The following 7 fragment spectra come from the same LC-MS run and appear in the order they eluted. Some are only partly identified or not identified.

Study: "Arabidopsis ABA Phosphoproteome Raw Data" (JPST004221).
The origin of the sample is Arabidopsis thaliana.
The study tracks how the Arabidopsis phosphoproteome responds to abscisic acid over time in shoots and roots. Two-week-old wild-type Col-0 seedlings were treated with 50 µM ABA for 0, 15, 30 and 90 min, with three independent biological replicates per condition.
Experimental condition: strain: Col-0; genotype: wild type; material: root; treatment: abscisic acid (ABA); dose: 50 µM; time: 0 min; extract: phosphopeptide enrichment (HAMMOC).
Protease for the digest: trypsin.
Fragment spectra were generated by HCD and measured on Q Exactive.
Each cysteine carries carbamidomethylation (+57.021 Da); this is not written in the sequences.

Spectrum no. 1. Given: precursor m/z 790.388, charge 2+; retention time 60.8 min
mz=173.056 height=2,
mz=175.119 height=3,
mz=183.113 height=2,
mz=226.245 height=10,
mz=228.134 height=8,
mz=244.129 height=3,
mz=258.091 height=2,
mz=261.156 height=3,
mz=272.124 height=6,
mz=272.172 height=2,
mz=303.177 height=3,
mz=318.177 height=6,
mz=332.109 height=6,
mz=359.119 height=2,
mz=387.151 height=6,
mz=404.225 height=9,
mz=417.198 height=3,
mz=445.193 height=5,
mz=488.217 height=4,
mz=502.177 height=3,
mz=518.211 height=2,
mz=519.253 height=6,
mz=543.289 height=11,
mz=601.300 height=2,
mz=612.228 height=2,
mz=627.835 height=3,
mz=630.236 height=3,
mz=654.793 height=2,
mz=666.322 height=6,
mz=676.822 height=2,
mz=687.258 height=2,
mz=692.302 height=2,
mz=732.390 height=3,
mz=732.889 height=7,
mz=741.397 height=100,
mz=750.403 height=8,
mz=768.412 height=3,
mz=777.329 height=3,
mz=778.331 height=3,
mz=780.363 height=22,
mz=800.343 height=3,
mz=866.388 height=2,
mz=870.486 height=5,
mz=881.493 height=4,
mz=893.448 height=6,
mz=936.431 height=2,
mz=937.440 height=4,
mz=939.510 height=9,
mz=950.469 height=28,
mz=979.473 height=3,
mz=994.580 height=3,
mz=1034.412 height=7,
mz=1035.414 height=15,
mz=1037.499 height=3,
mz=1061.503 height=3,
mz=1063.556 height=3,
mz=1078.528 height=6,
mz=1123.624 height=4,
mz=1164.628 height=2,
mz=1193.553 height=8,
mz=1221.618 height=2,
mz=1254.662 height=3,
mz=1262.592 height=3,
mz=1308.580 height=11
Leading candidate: GAVMEILRS(ph)PQGNK, confident, 99%
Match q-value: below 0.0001
Fragment assignments: 228.134 b3; 244.129 y2-NH3; 261.156 y2; 318.177 y3; 488.217 b5; 543.289 y5; 601.300 b6; 627.835 y11-H3PO4++; 676.822 y11++; 741.397 parent-H3PO4++; 768.412 y7-H3PO4; 866.388 y7; 870.486 b8; 881.493 y8-H3PO4; 939.510 b9-H3PO4; 979.473 y8; 994.580 y9-H3PO4; 1123.624 y10-H3PO4; 1164.628 b11-H3PO4; 1254.662 y11-H3PO4; 1262.592 b11

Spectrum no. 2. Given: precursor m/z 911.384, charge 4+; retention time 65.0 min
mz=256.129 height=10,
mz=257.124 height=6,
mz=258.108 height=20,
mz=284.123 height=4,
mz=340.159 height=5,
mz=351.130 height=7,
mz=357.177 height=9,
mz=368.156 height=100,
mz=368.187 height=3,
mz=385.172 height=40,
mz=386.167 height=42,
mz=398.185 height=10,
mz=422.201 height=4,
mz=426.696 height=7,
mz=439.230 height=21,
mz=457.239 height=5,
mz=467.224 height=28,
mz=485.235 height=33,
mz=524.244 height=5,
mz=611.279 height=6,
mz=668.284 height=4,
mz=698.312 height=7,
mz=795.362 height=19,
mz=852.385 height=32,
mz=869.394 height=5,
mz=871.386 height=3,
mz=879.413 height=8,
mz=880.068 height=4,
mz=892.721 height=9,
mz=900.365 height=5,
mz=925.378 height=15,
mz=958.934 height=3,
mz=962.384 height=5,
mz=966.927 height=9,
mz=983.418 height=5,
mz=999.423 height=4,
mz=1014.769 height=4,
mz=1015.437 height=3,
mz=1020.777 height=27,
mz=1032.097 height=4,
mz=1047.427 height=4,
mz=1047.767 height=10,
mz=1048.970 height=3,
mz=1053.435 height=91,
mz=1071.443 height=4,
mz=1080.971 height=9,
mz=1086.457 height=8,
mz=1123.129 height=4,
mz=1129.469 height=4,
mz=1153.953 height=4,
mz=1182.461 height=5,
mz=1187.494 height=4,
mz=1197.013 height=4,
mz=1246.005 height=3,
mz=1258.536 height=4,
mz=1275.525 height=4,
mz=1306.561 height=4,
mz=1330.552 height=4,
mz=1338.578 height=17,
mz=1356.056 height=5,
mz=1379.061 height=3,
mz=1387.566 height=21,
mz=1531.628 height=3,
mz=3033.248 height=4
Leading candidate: EQQVPSAEPGEYS(ph)PMPHHSSLSTSM(ox)GPSSYEGR, probable, 85% / EQQVPSAEPGEYS(ph)PM(ox)PHHSSLSTSMGPSSYEGR, unlikely, 5%
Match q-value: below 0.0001
Fragment assignments for the first candidate: 256.129 internal-PSA; 257.124 internal-QQ; 258.108 b2; 284.123 internal-EPG; 368.156 b3-H2O; 385.172 internal-PSAE; 386.167 b3; 398.185 y7++; 426.696 y8++; 457.239 a4; 467.224 b4-H2O; 485.235 b4; 524.244 y4; 611.279 y5; 698.312 y6; 795.362 y7; 852.385 y8; 869.394 b8; 925.378 y25+++; 966.927 y18++; 999.423 y9; 1048.970 y20-CH4SO++; 1053.435 y29+++; 1080.971 y20++; 1086.457 y10; 1187.494 y11; 1197.013 y22-H3PO4++; 1246.005 y22++; 1338.578 y25-H3PO4++; 1379.061 y25-NH3++; 1387.566 y25++

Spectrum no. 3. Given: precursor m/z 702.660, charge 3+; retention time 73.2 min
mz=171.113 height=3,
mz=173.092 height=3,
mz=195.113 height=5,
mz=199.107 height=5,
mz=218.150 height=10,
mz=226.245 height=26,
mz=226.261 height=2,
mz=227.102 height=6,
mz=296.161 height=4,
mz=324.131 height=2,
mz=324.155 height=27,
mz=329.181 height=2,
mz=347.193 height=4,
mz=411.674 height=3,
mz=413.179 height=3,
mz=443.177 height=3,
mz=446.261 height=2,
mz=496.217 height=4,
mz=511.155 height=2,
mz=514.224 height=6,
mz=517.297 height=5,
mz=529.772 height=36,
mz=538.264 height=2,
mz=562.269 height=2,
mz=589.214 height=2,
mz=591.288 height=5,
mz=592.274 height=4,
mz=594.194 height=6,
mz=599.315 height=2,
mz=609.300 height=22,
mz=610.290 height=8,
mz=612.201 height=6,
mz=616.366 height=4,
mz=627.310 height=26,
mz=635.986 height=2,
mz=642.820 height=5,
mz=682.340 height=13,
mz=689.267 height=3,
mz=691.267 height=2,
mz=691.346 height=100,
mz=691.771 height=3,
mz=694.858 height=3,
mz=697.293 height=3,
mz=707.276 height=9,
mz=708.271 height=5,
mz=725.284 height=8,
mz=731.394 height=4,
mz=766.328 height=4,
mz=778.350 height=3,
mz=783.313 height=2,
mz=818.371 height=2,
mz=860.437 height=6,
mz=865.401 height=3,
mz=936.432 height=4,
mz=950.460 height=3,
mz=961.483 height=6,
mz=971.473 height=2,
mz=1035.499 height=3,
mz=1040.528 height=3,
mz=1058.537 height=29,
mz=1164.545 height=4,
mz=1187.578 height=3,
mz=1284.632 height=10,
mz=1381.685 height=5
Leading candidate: TAS(ph)GNTLPPEPTEDVAVEAK, probable, 90% / T(ph)ASGNTLPPEPTEDVAVEAK, unlikely, 5%
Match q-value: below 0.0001
Fragment assignments for the first candidate: 171.113 internal-VA; 173.092 b2; 195.113 internal-PP; 199.107 internal-PT; 218.150 y2; 227.102 internal-PE; 324.155 internal-PPE; 329.181 y3-H2O; 347.193 y3; 413.179 b5-H3PO4; 443.177 internal-PTED; 446.261 y4; 511.155 b5; 514.224 b6-H3PO4; 517.297 y5; 529.772 y10++; 594.194 b6-H2O; 612.201 b6; 616.366 y6; 627.310 b7-H3PO4; 642.820 y12++; 682.340 y13-H2O++; 691.346 y13++; 697.293 a7; 707.276 b7-H2O; 725.284 b7; 731.394 y7; 860.437 y8; 950.460 b10-H3PO4; 961.483 y9; 1040.528 y10-H2O; 1058.537 y10; 1187.578 y11; 1284.632 y12; 1381.685 y13

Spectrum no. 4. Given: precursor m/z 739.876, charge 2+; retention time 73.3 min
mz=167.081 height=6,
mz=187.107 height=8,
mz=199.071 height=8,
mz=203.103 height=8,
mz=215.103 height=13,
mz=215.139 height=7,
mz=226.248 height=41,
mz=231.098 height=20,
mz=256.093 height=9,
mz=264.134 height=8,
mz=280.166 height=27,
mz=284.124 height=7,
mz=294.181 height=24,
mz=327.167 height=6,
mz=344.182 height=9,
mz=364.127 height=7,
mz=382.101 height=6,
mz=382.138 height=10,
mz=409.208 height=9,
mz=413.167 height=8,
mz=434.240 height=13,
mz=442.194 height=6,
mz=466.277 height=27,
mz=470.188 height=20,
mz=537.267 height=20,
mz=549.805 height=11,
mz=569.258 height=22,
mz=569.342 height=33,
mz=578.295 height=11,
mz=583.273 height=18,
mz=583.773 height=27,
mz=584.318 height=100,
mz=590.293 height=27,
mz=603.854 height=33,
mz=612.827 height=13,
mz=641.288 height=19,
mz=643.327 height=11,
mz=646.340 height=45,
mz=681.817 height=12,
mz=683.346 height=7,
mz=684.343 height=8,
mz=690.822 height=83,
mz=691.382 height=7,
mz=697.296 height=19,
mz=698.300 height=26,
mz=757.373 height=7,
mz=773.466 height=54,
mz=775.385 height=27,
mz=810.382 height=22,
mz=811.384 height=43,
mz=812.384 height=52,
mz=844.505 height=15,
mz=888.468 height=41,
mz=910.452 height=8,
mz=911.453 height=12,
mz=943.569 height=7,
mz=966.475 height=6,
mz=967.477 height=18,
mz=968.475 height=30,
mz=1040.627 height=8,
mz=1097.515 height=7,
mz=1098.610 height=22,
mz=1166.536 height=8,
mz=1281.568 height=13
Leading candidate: SSS(ph)PPVAPPLPPPR, probable, 90% / S(ph)SSPPVAPPLPPPR, unlikely, 5%
Fragment assignments for the first candidate: 466.277 y4; 537.267 b6-H3PO4; 569.342 y11++; 603.854 y12-H3PO4++; 773.466 y7; 844.505 y8; 943.569 y9; 1040.627 y10

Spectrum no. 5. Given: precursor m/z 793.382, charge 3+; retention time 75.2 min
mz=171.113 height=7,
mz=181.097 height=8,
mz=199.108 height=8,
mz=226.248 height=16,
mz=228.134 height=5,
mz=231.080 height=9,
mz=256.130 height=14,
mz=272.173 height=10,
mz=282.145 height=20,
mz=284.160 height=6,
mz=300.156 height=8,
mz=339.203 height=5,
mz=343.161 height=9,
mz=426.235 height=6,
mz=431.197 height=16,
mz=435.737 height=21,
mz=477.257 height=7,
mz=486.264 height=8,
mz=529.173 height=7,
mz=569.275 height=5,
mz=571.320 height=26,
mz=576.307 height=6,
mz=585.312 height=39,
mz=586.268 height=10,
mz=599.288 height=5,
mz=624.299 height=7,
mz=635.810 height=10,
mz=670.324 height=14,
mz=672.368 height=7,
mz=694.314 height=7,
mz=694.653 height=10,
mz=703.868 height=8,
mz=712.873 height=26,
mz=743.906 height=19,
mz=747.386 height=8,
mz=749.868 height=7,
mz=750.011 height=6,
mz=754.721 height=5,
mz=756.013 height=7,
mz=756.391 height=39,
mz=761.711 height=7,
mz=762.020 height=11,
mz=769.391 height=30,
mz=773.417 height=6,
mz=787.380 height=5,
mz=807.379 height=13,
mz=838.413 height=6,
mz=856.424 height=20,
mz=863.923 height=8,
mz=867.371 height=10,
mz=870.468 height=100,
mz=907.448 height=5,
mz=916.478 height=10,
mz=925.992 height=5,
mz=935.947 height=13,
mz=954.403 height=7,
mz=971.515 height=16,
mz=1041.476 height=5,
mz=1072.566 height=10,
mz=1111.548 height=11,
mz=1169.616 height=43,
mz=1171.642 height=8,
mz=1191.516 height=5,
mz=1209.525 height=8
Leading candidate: S(ph)LTM(ox)PAAVSPGTPTTPTTPTTPR, likely, 75% / SLT(ph)M(ox)PAAVSPGTPTTPTTPTTPR, unlikely, 25%
Fragment assignments for the first candidate: 171.113 internal-AV; 181.097 internal-TP-H2O; 199.108 internal-TP; 256.130 internal-PGT; 272.173 y2; 282.145 internal-TPT-H2O; 284.160 b3-H3PO4; 300.156 internal-TPT; 339.203 internal-PAAV; 343.161 internal-SPGT; 426.235 internal-PAAVS; 431.197 b4-H3PO4; 435.737 y8++; 477.257 y9-H2O++; 486.264 y9++; 529.173 b4; 571.320 y5; 576.307 y11-H2O++; 585.312 y11++; 599.288 b6-H3PO4; 670.324 b7-H3PO4; 672.368 y6; 703.868 y14-H2O++; 712.873 y14++; 747.386 y15-H2O++; 756.391 y15++; 769.391 b8-H3PO4; 773.417 y7; 787.380 parent-H2O+++; 856.424 b9-H3PO4; 867.371 b8; 870.468 y8; 916.478 y19-H2O++; 954.403 b9; 971.515 y9; 1072.566 y10; 1111.548 b12-H3PO4; 1169.616 y11; 1191.516 b12-H2O; 1209.525 b12

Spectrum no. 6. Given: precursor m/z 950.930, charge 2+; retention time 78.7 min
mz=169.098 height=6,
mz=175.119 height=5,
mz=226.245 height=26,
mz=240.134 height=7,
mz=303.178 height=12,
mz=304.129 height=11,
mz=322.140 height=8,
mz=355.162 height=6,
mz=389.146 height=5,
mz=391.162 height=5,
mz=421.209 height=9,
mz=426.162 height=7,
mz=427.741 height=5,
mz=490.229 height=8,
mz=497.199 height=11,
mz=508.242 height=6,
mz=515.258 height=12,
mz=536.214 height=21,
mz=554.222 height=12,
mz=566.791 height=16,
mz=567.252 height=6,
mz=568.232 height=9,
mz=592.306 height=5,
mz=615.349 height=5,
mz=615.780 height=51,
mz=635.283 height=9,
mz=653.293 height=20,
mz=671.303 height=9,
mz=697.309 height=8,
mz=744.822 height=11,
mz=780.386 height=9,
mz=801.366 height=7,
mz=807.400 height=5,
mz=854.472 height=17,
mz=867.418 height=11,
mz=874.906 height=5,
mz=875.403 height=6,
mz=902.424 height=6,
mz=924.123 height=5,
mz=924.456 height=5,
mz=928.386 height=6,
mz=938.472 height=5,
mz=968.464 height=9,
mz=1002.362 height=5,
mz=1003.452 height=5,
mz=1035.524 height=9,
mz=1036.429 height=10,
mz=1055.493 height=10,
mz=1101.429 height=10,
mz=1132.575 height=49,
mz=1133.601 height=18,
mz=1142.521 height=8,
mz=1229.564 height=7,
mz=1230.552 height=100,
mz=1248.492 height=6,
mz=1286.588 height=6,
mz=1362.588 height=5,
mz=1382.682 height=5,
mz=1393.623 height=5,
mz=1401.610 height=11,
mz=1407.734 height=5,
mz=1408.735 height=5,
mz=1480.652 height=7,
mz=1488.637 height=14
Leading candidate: SSFVSYPPPGSIS(ph)PDQR, probable, 85% / SSFVSYPPPGS(ph)ISPDQR, unlikely, 15%
Fragment assignments for the first candidate: 175.119 y1; 303.178 y2; 304.129 b3-H2O; 322.140 b3; 421.209 b4; 490.229 b5-H2O; 508.242 b5; 515.258 y4; 566.791 y11-H3PO4++; 567.252 y10++; 615.780 y11++; 653.293 b6-H2O; 671.303 b6; 697.309 y12++; 938.472 y9-H3PO4; 1035.524 y10-H3PO4; 1132.575 y11-H3PO4; 1230.552 y11; 1382.682 y13-H3PO4; 1393.623 y12; 1480.652 y13

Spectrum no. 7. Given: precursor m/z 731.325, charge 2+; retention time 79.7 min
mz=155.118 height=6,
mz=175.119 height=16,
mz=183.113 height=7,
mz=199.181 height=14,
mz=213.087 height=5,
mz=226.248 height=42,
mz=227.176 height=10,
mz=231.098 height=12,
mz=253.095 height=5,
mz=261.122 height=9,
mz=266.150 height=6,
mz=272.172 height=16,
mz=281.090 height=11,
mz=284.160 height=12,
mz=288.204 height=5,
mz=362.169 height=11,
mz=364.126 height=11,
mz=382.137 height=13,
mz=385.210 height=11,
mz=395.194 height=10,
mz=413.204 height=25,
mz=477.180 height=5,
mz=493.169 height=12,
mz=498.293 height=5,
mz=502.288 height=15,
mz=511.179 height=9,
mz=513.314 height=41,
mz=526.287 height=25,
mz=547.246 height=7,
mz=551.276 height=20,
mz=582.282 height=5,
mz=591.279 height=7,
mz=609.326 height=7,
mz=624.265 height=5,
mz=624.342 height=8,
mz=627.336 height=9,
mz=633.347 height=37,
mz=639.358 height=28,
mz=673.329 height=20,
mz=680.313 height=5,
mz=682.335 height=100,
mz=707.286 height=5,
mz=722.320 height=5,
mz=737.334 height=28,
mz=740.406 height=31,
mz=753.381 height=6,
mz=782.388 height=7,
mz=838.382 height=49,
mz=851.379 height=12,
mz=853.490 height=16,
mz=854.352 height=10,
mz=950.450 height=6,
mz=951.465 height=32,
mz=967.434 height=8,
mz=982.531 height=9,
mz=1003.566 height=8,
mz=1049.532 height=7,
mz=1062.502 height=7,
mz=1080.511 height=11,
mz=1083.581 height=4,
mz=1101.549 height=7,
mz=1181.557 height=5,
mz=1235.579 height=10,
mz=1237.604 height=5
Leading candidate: S(ph)LTELTGS(ph)PQLR, confident, 99%
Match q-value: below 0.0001
Taxon: Arabidopsis thaliana
Fragment assignments: 175.119 y1; 183.113 b2-H3PO4; 213.087 internal-TE-H2O; 231.098 internal-TE; 253.095 a2; 281.090 b2; 284.160 b3-H3PO4; 288.204 y2; 364.126 b3-H2O; 382.137 b3; 413.204 b4-H3PO4; 493.169 b4-H2O; 511.179 b4; 513.314 y4; 526.287 b5-H3PO4; 582.282 y10-H2O++; 591.279 y10++; 624.265 b5; 627.336 b6-H3PO4; 639.358 y6-H3PO4; 680.313 y5; 682.335 parent-H3PO4++; 722.320 parent-H2O++; 737.334 y6; 740.406 y7-H3PO4; 838.382 y7; 853.490 y8-H3PO4; 951.465 y8; 982.531 y9-H3PO4; 1062.502 y9-H2O; 1080.511 y9; 1083.581 y10-H3PO4; 1181.557 y10